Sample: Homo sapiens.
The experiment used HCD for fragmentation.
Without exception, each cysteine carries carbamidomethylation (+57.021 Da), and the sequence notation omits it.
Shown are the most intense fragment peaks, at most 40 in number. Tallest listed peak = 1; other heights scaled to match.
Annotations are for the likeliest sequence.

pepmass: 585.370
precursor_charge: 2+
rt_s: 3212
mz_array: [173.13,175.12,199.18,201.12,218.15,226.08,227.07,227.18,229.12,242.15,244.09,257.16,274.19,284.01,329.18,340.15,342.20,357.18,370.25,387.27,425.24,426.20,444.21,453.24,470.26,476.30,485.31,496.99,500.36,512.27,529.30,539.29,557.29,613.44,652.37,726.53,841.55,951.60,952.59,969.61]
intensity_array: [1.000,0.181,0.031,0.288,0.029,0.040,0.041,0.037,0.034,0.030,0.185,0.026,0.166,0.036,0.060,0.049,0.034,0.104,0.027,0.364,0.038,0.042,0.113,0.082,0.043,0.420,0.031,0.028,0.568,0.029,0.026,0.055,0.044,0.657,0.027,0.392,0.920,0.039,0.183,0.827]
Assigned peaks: 175.12 y1, 274.19 y2, 387.27 y3, 500.36 y4, 613.44 y5, 726.53 y6, 841.55 y7, 969.61 y8, 485.31 y8^2, 201.12 b2, 329.18 b3, 444.21 b4, 557.29 b5, 257.16 y2-NH3, 370.25 y3-NH3, 951.60 y8-H2O, 952.59 y8-NH3, 476.30 y8-H2O^2, 426.20 b4-H2O, 539.29 b5-H2O, 652.37 b6-H2O, 173.13 a2, 529.30 a5, 199.18 int. LL-CO, 227.18 int. LL, 229.12 int. DL, 242.15 int. LQ, 244.09 int. QD, 342.20 int. DLL, 357.18 int. LQD, 470.26 int. LQDL
Top hit: SLQDLLLLVR
Probability correct: 0.99
Modifications: none; Elemental formula: C53H96N14O15; Calculated mass: 1168.7180 Da; Intensity explained: 95%; Organism: Homo sapiens; Measured neutral mass: 1168.725 Da; Residues the ladder does not order: S1-L2